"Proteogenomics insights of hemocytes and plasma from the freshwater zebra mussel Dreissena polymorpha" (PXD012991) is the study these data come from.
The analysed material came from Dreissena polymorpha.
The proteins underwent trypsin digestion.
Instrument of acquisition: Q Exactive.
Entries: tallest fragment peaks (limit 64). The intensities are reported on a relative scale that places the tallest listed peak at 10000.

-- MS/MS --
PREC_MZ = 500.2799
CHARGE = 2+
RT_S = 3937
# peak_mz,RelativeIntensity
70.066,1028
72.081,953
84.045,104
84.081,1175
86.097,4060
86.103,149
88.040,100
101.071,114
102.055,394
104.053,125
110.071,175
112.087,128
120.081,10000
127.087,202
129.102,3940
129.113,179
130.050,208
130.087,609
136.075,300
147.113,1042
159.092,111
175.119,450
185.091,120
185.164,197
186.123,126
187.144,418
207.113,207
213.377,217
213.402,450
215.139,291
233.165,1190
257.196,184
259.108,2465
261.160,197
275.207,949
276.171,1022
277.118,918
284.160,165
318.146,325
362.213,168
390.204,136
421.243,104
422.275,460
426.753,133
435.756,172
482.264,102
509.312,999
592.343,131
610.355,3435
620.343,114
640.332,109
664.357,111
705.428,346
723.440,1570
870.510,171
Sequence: (+42.01)-SFLTSFKK
Chance of being right: 0.99
Close rivals: none in contention
Calculated monoisotopic mass: 998.5437 Da
Error: +1.6 ppm
Explained intensity: 85%
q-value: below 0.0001
From protein: Protein kinase domain-containing protein (DPMN_067471, A0A9D4BTK8)
Protein positions: 2-9
Peak assignments: [(84.081, "imm(K-NH3)"), (86.097, "imm(L/I)"), (102.055, "a1"), (120.081, "imm(F)"), (129.102, "y1-H2O"), (130.050, "b1"), (130.087, "y1-NH3"), (147.113, "y1"), (187.144, "int LT-CO"), (215.139, "int LT"), (233.165, "int FL-CO"), (257.196, "y2-H2O"), (259.108, "b2-H2O"), (261.160, "int FL"), (275.207, "y2"), (276.171, "int FK"), (277.118, "b2"), (390.204, "b3"), (422.275, "y3"), (426.753, "y7-H2O^2"), (435.756, "y7^2"), (509.312, "y4"), (592.343, "y5-H2O"), (610.355, "y5"), (705.428, "y6-H2O"), (723.440, "y6"), (870.510, "y7")]